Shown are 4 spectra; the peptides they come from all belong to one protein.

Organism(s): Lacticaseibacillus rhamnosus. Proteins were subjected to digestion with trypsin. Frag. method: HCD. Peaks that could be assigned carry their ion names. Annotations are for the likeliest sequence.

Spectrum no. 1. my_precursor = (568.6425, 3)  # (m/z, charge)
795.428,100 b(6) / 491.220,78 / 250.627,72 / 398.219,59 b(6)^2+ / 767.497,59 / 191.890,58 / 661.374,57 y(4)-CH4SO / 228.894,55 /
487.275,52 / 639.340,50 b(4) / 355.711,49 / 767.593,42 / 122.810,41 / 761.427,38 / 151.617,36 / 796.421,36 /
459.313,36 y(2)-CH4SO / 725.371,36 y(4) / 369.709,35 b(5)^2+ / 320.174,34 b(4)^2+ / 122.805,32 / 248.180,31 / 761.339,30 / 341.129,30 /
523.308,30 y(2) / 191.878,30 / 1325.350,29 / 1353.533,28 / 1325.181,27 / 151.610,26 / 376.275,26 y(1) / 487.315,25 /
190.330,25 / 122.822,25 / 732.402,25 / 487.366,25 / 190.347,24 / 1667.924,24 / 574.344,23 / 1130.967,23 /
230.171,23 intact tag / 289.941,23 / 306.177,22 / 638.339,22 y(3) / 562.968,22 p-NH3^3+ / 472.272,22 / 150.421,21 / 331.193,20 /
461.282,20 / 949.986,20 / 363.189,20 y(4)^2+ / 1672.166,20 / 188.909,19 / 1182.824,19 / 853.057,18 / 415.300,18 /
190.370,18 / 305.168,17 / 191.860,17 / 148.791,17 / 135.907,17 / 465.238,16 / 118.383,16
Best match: [TMT6plex]-HASNVGIASN[Deamidated]M[Oxidation]K[TMT6plex]
Confidence: secure

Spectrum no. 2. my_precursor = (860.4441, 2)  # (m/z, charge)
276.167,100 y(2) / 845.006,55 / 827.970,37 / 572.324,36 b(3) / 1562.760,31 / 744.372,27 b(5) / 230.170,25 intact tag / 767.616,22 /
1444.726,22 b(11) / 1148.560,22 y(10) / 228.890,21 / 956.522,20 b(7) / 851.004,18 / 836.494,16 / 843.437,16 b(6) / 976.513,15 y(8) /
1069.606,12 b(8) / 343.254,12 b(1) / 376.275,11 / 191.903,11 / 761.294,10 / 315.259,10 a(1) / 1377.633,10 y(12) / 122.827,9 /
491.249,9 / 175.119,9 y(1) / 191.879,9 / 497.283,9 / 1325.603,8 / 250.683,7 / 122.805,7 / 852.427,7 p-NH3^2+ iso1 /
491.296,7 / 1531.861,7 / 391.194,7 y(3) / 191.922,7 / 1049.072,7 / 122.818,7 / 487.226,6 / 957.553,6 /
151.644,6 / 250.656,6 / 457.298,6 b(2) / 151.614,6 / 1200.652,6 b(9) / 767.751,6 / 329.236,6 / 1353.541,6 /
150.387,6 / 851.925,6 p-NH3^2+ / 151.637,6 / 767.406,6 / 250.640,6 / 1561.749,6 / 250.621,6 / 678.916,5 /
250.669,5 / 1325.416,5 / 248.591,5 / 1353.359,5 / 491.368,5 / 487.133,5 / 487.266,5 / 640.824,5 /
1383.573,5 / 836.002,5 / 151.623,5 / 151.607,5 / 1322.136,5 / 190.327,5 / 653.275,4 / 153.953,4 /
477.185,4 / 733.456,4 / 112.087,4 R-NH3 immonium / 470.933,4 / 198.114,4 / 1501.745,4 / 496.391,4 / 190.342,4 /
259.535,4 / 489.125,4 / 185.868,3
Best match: [TMT6plex]-LNDGDVLLMEN[Deamidated]TR
Confidence: secure

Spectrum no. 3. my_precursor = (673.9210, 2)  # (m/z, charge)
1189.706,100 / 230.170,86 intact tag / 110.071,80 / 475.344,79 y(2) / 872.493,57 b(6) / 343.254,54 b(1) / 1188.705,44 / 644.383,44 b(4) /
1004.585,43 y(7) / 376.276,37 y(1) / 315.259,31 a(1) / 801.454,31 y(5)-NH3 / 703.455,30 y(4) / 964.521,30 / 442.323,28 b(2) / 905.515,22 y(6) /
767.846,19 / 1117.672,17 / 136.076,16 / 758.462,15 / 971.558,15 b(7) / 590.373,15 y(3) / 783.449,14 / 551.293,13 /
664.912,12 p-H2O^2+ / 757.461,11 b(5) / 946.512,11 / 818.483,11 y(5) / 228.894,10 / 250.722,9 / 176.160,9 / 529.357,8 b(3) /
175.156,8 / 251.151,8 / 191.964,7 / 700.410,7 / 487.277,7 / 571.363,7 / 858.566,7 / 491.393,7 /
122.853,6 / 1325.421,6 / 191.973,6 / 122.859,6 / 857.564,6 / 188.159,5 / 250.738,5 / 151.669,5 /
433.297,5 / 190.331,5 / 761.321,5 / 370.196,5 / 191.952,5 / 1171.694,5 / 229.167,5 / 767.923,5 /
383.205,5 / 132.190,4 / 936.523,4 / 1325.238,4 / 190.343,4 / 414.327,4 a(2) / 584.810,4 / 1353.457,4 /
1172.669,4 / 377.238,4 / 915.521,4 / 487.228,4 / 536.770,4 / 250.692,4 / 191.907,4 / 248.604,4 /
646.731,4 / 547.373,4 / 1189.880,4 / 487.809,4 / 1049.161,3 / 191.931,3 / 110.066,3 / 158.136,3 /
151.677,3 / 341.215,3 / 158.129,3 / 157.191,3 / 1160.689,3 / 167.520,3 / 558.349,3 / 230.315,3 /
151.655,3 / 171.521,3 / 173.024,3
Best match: [TMT6plex]-IVSDLDVK[TMT6plex]
Confidence: secure

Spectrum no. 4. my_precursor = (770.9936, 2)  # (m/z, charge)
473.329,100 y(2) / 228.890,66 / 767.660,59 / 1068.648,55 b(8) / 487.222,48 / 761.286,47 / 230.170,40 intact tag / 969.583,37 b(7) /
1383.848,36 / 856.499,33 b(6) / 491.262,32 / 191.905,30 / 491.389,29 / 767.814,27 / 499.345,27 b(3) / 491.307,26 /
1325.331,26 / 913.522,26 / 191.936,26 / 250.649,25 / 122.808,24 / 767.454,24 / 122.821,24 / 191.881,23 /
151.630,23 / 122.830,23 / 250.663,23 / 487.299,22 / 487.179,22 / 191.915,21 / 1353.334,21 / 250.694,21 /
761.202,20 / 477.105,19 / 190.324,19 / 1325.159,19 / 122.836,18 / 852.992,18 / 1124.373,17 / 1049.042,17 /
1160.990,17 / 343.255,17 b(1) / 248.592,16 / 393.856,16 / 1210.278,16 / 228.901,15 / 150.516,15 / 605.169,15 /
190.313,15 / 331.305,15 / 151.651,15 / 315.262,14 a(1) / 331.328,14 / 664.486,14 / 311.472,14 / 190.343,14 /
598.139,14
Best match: [TMT6plex]-IGVIEN[Deamidated]LVPK[TMT6plex]
Confidence: probable

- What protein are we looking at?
  Phosphoglycerate kinase (pgk, A0A0E3D3P6).

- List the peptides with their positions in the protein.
  IVSDLDVK (5-12), LNDGDVLLMENTR (107-119), HASNVGIASNMK (158-169), IGVIENLVPK (208-217).

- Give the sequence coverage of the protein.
  They account for 43 of the protein's 396 residues (11%).